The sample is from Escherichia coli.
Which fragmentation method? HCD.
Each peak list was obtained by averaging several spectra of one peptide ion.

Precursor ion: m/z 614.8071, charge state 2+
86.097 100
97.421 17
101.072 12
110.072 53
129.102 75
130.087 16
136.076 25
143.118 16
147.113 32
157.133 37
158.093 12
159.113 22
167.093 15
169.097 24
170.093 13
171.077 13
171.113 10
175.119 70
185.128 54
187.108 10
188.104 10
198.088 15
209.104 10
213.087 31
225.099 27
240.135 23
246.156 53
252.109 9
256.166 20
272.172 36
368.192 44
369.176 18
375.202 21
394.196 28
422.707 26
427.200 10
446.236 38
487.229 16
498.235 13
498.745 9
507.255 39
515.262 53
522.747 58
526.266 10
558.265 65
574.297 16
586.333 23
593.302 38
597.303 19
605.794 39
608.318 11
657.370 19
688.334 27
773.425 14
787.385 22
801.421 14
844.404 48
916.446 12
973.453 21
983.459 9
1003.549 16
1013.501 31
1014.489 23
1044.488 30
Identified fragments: 175.12: y1, 246.16: y2, 375.20: y3, 446.24: y4, 593.30: y5, 787.39: y6, 394.20: y6++, 844.40: y7, 422.71: y7++, 973.45: y8, 487.23: y8++, 1044.49: y9, 522.75: y9++, 558.27: y10++, 185.13: b2, 256.17: b3, 983.46: b9, 158.09: y1-NH3, 157.13: a2, 252.11: internal GH[Carbamidomethyl], 86.10: imm L/I, 110.07: imm H
Interpretation: LAAEGH[Carbamidomethyl]FAEAR [almost certain]
Mods: carbamidomethylation on H6; Theoretical neutral mass: 1227.5996 Da; Intensity explained: 48%; Taxon: Escherichia coli; Residues whose order the peaks leave open: none